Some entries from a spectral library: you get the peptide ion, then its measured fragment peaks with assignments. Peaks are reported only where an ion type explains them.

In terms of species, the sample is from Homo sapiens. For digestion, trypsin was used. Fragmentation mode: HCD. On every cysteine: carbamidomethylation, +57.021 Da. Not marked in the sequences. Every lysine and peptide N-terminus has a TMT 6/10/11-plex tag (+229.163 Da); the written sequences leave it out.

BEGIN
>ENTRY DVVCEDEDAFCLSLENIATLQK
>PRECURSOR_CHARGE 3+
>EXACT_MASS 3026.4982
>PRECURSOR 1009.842
120.081;10000 "imm F",
133.043;2356 "imm C(cam)",
230.170;6344 "tag ion",
242.149;1587 "internal LQ",
244.092;1733 "internal EN",
246.125;1668 "internal CL-CO",
274.120;1586 "internal CL",
345.198;1523 "b1",
376.277;7482 "y1",
444.265;2459 "b2",
487.310;1627 "y2-NH3",
504.335;6503 "y2",
543.337;5487 "b3",
617.420;1767 "y3",
703.370;1668 "b4",
718.467;4862 "y4",
789.503;8513 "y5",
832.409;1563 "b5",
833.409;1605 "b5 isotope",
947.436;2713 "b6",
1076.481;2040 "b7",
1145.677;1935 "y8",
1191.506;5631 "b8",
1262.540;5151 "b9",
1409.607;4449 "b10"
END
Est. probability: 0.99

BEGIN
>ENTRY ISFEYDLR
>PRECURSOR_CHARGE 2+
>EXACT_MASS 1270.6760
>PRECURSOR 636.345
112.087;367 "imm R-NH3",
120.081;1247 "imm F",
136.076;1306 "imm Y",
158.092;896 "y1-NH3",
175.119;3489 "y1",
201.124;335 "internal DL-CO",
207.113;340 "internal SF-CO",
229.118;186 "internal DL",
230.170;5103 "tag ion",
235.108;396 "internal SF",
271.177;1196 "y2-NH3",
288.203;10000 "y2",
315.259;1317 "a1",
343.254;1508 "b1",
364.151;342 "internal SFE",
386.203;240 "y3-NH3",
390.130;196 "internal EYD-H2O",
402.292;183 "a2",
408.141;181 "internal EYD",
412.276;160 "b2-H2O",
430.286;940 "b2",
549.268;161 "y4-NH3",
549.360;477 "a3",
559.342;227 "b3-H2O",
566.294;444 "y4",
577.356;839 "b3",
678.402;671 "a4",
706.397;2075 "b4",
841.466;285 "a5",
842.407;215 "y6",
869.460;437 "b5",
929.437;960 "y7",
966.477;161 "b6-H2O",
984.487;3777 "b6"
END
Est. probability: 0.99

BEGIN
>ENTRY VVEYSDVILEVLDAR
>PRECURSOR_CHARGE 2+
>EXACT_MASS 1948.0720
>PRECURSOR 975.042
112.087;320 "imm R-NH3",
136.076;1011 "imm Y",
158.093;445 "y1-NH3",
175.119;2751 "y1",
229.130;539 "y2-NH3",
230.170;6631 "tag ion",
243.134;711 "internal LE",
246.156;10000 "y2",
301.244;2303 "a1",
328.186;676 "internal DVI",
329.239;3967 "b1",
344.156;408 "y3-NH3",
361.183;604 "y3",
428.307;1544 "b2",
529.352;352 "a3",
557.351;1718 "b3",
573.334;763 "y5",
720.413;627 "b4",
815.463;390 "y7",
922.473;2805 "b6",
1021.541;1578 "b7",
1022.545;1836 "b7 isotope",
1027.614;1071 "y9",
1134.627;849 "b8",
1229.685;507 "y11"
END
Est. probability: 0.99

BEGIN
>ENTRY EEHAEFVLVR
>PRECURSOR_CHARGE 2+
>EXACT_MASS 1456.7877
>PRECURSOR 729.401
110.071;1279 "imm H",
112.087;937 "imm R-NH3",
120.081;5086 "imm F",
158.092;1251 "y1-NH3",
175.119;9555 "y1",
230.170;10000 "tag ion",
331.218;2505 "a1",
359.213;6291 "b1",
413.200;4871 "b5++",
486.736;2904 "b6++",
488.256;1491 "b2",
625.314;1033 "b3",
633.406;1359 "y5",
825.393;1470 "b5",
833.488;1310 "y7",
970.541;1350 "y8",
972.463;1242 "b6",
1071.532;1015 "b7"
END
Est. probability: 0.99

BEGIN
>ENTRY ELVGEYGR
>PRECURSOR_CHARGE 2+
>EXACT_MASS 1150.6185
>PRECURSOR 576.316
112.087;1449 "imm R-NH3",
136.076;5537 "imm Y",
158.092;3168 "y1-NH3",
175.119;9879 "y1",
215.114;850 "y2-NH3",
230.170;10000 "tag ion",
331.218;807 "a1",
359.212;2528 "b1",
378.177;1017 "y3-NH3",
395.204;1965 "y3",
472.296;2278 "b2",
571.365;1156 "b3",
628.391;1958 "b4",
729.435;1224 "a5",
757.429;3255 "b5",
793.421;1935 "y7"
END
Est. probability: 0.99